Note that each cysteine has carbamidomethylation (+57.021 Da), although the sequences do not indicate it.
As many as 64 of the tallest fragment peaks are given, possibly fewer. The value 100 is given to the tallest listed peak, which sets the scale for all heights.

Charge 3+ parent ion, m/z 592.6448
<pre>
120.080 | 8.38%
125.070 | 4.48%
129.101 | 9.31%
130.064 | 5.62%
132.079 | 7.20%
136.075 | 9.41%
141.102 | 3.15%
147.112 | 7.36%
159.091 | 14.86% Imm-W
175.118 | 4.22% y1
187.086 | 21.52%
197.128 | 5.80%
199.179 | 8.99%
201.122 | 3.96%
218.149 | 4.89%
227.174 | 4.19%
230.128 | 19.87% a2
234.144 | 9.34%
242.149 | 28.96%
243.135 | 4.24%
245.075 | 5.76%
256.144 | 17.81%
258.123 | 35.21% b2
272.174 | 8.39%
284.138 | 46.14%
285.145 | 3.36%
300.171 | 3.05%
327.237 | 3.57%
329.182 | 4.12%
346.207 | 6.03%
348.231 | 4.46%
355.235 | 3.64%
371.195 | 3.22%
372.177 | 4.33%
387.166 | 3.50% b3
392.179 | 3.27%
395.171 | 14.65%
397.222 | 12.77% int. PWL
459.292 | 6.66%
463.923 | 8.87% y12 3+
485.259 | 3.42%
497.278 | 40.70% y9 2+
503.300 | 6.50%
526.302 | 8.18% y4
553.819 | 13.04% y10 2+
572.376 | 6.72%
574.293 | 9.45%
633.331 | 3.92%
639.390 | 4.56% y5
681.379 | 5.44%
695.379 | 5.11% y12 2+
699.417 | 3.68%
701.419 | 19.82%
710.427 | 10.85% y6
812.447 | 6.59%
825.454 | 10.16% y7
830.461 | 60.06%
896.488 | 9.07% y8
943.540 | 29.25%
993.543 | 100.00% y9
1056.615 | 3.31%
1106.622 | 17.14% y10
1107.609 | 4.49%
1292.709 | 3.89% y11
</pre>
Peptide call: AWEPWLPADALHTLR
Probability correct: 99%
Modifications: none
Molecular formula: C84H122N22O21
Calculated monoisotopic mass: 1774.9155 Da
Mass error: -1.6 ppm
Intensity explained: 42%
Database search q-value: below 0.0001
From protein: Sphingomyelin phosphodiesterase (Smpd1, Q04519)
Species: Mus musculus

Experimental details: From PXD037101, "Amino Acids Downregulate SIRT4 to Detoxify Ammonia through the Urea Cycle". The sample analysed here came from Mus musculus. Sample conditions: material: liver; extract: carbamyl-lysine peptide immunoenrichment. Digestion protease: trypsin. Tandem mass spectra were obtained on Orbitrap Fusion Lumos by means of HCD fragmentation.